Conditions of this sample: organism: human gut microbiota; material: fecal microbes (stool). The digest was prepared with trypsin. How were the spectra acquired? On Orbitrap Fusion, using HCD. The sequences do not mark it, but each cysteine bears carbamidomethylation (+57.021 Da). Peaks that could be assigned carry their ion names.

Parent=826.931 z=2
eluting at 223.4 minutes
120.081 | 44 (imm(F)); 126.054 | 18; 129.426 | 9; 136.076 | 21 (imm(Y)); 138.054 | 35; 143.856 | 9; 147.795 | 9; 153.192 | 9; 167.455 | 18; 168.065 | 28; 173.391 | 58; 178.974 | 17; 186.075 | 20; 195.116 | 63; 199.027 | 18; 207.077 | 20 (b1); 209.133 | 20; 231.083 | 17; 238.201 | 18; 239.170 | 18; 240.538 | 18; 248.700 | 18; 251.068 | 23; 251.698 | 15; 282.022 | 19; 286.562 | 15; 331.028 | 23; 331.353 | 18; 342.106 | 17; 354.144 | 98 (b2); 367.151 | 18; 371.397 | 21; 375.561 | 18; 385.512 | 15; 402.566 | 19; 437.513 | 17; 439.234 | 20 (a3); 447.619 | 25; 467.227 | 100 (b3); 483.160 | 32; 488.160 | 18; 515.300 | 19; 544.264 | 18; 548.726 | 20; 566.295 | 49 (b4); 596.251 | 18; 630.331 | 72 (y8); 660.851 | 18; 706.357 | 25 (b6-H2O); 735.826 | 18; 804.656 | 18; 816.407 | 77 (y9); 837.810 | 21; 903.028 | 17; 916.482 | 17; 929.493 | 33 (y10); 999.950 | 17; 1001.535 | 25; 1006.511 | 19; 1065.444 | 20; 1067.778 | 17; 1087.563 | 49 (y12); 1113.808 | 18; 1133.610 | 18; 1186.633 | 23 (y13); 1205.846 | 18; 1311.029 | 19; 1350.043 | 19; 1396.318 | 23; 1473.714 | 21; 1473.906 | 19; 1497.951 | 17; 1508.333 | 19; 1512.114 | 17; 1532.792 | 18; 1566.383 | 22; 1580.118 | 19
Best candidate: [Carbamyl]-YFIVSAIWGAGGGGVR [40%]
Measured neutral mass: 1651.847 Da